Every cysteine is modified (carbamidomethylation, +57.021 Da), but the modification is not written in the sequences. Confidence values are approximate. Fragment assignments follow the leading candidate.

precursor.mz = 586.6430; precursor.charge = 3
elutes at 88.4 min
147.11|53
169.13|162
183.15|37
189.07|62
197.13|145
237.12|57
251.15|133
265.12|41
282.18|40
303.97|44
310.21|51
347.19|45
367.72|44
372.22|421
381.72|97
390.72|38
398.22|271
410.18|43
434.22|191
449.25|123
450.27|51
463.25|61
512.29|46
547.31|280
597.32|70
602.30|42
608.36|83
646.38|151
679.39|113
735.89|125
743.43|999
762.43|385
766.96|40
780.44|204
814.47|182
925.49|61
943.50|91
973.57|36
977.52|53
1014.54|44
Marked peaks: y1 +K at 147.11, y10 at 973.57, y15++ at 735.89, b2 +GM at 189.07
Possible peptides:
#1 GMVPDDAVEALAGSLGKK 60%
#2 other 40%
Neutral mass: 1756.907 Da
Likely interfering peptide: IHFPLATYAPVISAEK (3+), giving b2 at 251.15, y3 at 347.19, b3 at 398.22, y4 at 434.22, y5 at 547.31, b5 at 608.36, y6 at 646.38, b6 at 679.39, y7 at 743.43, b7 at 780.44, y8 at 814.47, b8 at 943.50, y9 at 977.52, b9 at 1014.54

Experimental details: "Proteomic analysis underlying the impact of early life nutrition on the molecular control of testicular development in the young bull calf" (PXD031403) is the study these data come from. Sample origin: Bos taurus. Digestion was done with trypsin. The measurements used Q Exactive as the mass spectrometer and HCD for fragmentation.